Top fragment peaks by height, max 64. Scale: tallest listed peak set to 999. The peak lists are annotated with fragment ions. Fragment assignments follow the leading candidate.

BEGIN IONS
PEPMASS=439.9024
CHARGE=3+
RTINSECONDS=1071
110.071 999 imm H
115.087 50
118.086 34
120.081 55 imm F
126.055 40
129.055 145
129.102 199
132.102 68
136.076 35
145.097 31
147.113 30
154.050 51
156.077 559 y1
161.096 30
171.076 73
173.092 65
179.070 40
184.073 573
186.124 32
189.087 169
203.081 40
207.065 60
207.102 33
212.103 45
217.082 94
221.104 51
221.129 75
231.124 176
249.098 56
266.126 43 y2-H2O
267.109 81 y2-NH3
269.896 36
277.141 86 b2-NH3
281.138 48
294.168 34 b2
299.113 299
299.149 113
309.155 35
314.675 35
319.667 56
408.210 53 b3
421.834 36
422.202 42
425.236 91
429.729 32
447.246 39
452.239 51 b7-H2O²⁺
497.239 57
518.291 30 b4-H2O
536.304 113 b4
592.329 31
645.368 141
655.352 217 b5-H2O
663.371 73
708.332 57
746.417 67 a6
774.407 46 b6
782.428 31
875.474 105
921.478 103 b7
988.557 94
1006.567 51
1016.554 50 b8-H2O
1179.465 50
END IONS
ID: HRNKHTFLQH
Estimated confidence: 99%
Formula: C58H88N22O14
Calculated monoisotopic mass: 1316.6850 Da
Cleavages seen: 6 of 9
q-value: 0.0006
Protein: Platelet-derived growth factor receptor beta (PDGFRB, P09619)
Protein's organism: Homo sapiens

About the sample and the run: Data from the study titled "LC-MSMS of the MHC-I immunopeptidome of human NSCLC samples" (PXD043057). Organism: Homo sapiens. No protease was added before measurement. Acquired on orbitrap.